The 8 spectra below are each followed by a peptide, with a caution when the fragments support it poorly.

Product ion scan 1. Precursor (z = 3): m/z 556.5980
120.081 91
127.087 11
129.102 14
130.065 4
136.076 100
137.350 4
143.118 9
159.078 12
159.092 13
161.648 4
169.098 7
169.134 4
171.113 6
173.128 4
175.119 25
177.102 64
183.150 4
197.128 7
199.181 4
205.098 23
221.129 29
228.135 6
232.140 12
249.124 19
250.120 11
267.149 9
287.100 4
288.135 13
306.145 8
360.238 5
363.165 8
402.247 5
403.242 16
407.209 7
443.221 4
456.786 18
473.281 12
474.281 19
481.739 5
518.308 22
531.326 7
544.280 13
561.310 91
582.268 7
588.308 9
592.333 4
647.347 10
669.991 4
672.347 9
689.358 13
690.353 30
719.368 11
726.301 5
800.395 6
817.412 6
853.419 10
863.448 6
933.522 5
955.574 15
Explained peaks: {"immonium F": 120.08, "immonium Y": 136.08, "internal SA": 159.08, "y(1)+": 175.12, "a(2)+": 177.10, "b(2)+": 205.10, "internal FT-CO": 221.13, "y(2)+": 232.14, "internal FT": 249.12, "b(3)-H2O+": 288.14, "b(3)+": 306.15, "internal FTN": 363.17, "y(3)+": 403.24, "y(4)+": 474.28, "y(5)-NH3+": 544.28, "y(5)+": 561.31, "b(5)-H2O+": 582.27, "y(6)-H2O+": 672.35, "y(6)+": 690.35, "y(7)+": 853.42}
Plausible peptides:
#1 GFTFFTNYESAK(carb)GR, 0.90
Bonds covered: 9 of 13 | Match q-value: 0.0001 | Taxon: Pseudomonas aeruginosa

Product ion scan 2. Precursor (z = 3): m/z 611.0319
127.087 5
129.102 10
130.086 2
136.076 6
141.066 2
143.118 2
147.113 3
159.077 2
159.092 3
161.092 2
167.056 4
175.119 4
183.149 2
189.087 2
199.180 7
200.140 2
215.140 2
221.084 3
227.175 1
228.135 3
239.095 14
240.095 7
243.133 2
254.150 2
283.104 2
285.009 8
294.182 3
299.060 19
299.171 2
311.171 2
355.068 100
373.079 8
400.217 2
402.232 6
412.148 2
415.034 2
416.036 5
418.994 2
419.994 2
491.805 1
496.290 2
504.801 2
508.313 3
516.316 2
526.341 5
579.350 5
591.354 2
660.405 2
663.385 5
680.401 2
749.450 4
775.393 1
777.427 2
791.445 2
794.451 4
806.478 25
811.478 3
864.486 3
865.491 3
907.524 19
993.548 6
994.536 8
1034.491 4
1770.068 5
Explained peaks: {"y(1)-H2O+": 129.10, "y(1)-NH3+": 130.09, "y(1)+": 147.11, "b(2)+": 200.14, "internal GGI": 228.14, "y(2)+": 294.18, "internal ANI": 299.17, "b(9)-NH3++": 504.80, "y(4)+": 508.31, "y(5)+": 579.35, "y(7)+": 749.45, "b(7)-NH3+": 794.45, "y(8)+": 806.48, "b(7)+": 811.48, "y(9)+": 907.52}
Plausible peptides:
#1 KANIVK(carb)NLTGGIATLFK, 0.90
Bonds covered: 9 of 16 | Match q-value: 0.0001 | Taxon: Pseudomonas aeruginosa

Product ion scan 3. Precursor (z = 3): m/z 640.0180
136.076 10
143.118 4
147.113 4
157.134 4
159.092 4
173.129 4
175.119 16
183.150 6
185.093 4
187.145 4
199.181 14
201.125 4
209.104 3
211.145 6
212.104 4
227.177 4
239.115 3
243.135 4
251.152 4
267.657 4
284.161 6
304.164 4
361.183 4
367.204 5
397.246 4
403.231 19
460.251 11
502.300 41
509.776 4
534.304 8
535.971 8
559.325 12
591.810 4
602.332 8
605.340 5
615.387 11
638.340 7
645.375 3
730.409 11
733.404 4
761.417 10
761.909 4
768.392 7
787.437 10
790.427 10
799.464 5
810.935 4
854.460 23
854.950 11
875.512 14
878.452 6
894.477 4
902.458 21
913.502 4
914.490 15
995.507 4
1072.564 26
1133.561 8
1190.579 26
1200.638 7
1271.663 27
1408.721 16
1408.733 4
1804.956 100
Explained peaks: {"y(1)+": 175.12, "a(2)+": 183.15, "internal PS": 185.09, "internal HA": 209.10, "b(2)+": 211.15, "internal LH": 251.15, "internal PSV": 284.16, "y(2)+": 304.16, "b(4)+": 397.25, "y(3)+": 403.23, "y(4)+": 502.30, "internal PSVLH": 534.30, "y(10)-H2O++": 591.81, "internal PSVLHA": 605.34, "y(5)+": 615.39, "y(6)+": 730.41, "y(13)++": 761.42, "y(14)++": 810.94, "y(15)++": 854.46, "y(16)-NH3++": 894.48, "y(7)+": 902.46, "y(9)+": 1072.56, "y(10)+": 1200.64, "y(11)+": 1271.66, "y(12)+": 1408.72, "y(16)+": 1804.96}
Plausible peptides:
#1 IPSVLHAQGLD(cam)DIVVER, 0.40
#2 IPSVLHAQGLDD(cam)IVVER, 0.30
#3 none of these, 0.30
The peaks do not settle the modification site.

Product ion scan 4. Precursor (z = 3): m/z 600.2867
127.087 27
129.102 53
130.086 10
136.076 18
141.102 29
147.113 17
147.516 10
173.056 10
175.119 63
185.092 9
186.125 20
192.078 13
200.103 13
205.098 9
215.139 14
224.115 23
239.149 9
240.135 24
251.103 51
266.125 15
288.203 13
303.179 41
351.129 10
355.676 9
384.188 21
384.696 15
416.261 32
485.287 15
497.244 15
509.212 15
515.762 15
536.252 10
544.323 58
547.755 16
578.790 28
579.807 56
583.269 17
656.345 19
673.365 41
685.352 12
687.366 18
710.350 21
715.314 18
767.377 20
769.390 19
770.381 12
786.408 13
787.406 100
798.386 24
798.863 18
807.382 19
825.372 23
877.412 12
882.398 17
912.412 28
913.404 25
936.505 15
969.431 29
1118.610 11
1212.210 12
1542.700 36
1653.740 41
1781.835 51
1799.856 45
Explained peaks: {"y(1)-H2O+": 129.10, "y(1)-NH3+": 130.09, "immonium Y": 136.08, "y(1)+": 147.11, "b(2)-H2O+": 239.15, "b(2)-NH3+": 240.14, "y(5)++": 355.68, "b(6)-H2O++": 384.70, "b(9)-H2O++": 536.25, "b(5)+": 685.35, "y(5)+": 710.35, "y(11)++": 715.31, "b(6)+": 786.41, "y(6)+": 825.37, "y(7)+": 912.41, "y(12)+": 1542.70, "y(13)-NH3+": 1653.74}
Plausible peptides:
#1 KQIE(cam)ETTSDYDREK, 0.35
#2 KQIEE(cam)TTSDYDREK, 0.35
#3 none of these, 0.30
The peaks do not settle the modification site.

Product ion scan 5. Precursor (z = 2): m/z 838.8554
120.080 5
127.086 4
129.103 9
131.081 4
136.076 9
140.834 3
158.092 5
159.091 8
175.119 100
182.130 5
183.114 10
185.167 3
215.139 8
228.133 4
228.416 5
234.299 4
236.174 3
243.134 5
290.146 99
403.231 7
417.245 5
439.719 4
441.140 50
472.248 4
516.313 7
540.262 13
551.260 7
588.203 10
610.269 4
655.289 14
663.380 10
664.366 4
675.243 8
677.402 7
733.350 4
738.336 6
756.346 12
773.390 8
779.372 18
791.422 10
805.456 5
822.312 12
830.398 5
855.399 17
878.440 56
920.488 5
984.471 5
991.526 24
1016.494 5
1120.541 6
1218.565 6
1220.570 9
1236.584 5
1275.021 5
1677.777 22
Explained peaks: {"immonium F": 120.08, "y(1)-NH3+": 158.09, "y(1)+": 175.12, "y(2)+": 290.15, "y(3)+": 441.14, "b(5)+": 540.26, "y(4)+": 588.20, "b(6)+": 655.29, "y(5)+": 675.24, "b(7)-H2O+": 738.34, "b(7)+": 756.35, "y(6)+": 822.31, "b(8)+": 855.40, "b(9)-H2O+": 984.47, "b(11)-H2O+": 1218.57, "b(11)+": 1236.58}
Plausible peptides:
#1 AAM(ox)HLDTVFSFC(triox)DR, 0.90
Bonds covered: 9 of 13 | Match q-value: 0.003 | Taxon: Pseudomonas aeruginosa

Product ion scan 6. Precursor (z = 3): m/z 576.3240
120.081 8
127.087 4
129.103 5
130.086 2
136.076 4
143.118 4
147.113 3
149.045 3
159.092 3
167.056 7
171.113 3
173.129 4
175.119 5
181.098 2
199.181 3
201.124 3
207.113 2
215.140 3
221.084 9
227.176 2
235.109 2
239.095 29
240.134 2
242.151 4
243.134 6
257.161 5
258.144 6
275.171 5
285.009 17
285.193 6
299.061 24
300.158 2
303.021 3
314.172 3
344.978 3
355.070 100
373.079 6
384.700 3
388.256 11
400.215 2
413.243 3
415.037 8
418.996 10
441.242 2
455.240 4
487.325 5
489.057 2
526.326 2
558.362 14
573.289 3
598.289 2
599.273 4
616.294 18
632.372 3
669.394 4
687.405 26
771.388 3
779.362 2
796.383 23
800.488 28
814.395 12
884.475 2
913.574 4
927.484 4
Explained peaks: {"a(1)+": 129.10, "y(1)-NH3+": 130.09, "y(1)+": 147.11, "y(2)-H2O+": 257.16, "y(2)-NH3+": 258.14, "y(2)+": 275.17, "b(2)+": 285.19, "internal EAV": 300.16, "internal LEA": 314.17, "y(3)+": 388.26, "internal LEAV": 413.24, "b(8)-H2O++": 455.24, "y(4)+": 487.33, "y(5)+": 558.36, "b(5)-H2O+": 598.29, "b(5)-NH3+": 599.27, "b(5)+": 616.29, "y(6)-H2O+": 669.39, "y(6)+": 687.41, "b(7)-H2O+": 796.38, "y(7)+": 800.49, "b(7)+": 814.40, "y(8)+": 913.57, "b(8)+": 927.48}
Plausible peptides:
#1 (carb)-LKDTDPTILEAVLQK, 0.50
#2 LK(carb)DTDPTILEAVLQK, 0.40
The peaks do not settle the modification site.
Taxon: Pseudomonas aeruginosa

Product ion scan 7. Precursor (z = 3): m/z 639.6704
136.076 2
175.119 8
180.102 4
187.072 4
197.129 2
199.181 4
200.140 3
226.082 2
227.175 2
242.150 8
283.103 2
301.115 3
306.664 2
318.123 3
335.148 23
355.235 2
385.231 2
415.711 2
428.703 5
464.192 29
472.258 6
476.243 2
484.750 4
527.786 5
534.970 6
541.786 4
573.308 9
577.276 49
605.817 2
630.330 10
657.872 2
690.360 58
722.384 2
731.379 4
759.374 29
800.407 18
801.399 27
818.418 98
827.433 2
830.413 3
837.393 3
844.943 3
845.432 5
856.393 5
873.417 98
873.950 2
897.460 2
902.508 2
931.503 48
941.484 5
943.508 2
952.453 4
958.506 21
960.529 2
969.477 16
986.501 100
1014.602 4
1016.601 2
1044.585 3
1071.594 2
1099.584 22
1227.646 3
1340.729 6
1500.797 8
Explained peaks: {"y(1)+": 175.12, "internal GE": 187.07, "internal LL-CO": 199.18, "internal LL": 227.18, "internal LQ": 242.15, "internal GEN-H2O": 283.10, "internal GEN": 301.12, "b(6)-H2O++": 306.66, "y(2)-NH3+": 318.12, "y(2)+": 335.15, "internal LLQ": 355.24, "b(3)+": 385.23, "b(8)-NH3++": 428.70, "y(3)+": 464.19, "b(4)+": 472.26, "b(9)-H2O++": 484.75, "b(10)-NH3++": 541.79, "b(5)+": 573.31, "y(4)+": 577.28, "b(11)-NH3++": 605.82, "b(6)+": 630.33, "y(5)+": 690.36, "a(7)+": 731.38, "b(7)+": 759.37, "y(6)-H2O+": 800.41, "y(6)-NH3+": 801.40, "y(6)+": 818.42, "b(8)-NH3+": 856.39, "b(8)+": 873.42, "y(7)+": 931.50, "a(9)+": 958.51, "b(9)-NH3+": 969.48, "b(9)+": 986.50, "y(8)+": 1044.59, "a(10)+": 1071.59, "b(10)+": 1099.58, "b(11)+": 1227.65, "b(12)+": 1340.73}
Plausible peptides:
#1 RK(carb)GSTGENLLQLLEC(cam)R, 0.90
Bonds covered: 13 of 15 | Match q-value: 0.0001 | Taxon: Pseudomonas aeruginosa

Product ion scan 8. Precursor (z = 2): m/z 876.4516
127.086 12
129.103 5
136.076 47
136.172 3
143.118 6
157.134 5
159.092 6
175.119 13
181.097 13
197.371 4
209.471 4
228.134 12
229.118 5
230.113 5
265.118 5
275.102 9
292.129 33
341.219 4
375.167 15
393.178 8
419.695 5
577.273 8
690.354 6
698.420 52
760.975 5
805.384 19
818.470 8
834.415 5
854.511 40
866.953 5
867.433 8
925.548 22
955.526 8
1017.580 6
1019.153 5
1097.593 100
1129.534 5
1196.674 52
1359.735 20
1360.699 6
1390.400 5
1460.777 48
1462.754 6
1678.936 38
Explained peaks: {"immonium Y": 136.08, "y(1)+": 175.12, "internal AGV": 228.13, "internal QT": 230.11, "internal TY": 265.12, "b(2)-NH3+": 275.10, "b(2)+": 292.13, "b(3)-H2O+": 375.17, "b(3)+": 393.18, "y(6)+": 698.42, "y(8)+": 854.51, "y(9)+": 925.55, "y(10)+": 1097.59, "y(11)+": 1196.67, "y(12)+": 1359.74, "y(13)+": 1460.78}
Plausible peptides:
#1 YQTYVD(cam)AGVPELLAR, 0.90
Bonds covered: 8 of 14 | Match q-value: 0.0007 | Taxon: Pseudomonas aeruginosa

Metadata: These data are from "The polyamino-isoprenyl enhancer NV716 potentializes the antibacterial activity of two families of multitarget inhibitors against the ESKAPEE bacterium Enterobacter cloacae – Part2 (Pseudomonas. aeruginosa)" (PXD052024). Sample source (organism): Pseudomonas aeruginosa BWHPSA046. Target proteins of the cyclophostin/cyclipostin analog inhibitor probe CyC32yne were captured from a total lysate of Pseudomonas aeruginosa PAO1 by click-chemistry activity-based protein profiling. Probe-treated lysate was compared with a DMSO control lysate by label-free proteomics. Lysate (1 mg/mL) incubated with CyC32yne 200 µM or DMSO overnight; click reaction with desthiobiotin-PEG3-azide; acetone precipitation; streptavidin enrichment; in-gel trypsin digestion; nanoLC-MS/MS on Q Exactive Plus (HCD). The digest was prepared with trypsin. The instrument was Q Exactive Plus. The peak lists were processed by MaxQuant, which moves fragments of known charge to their 1+ m/z.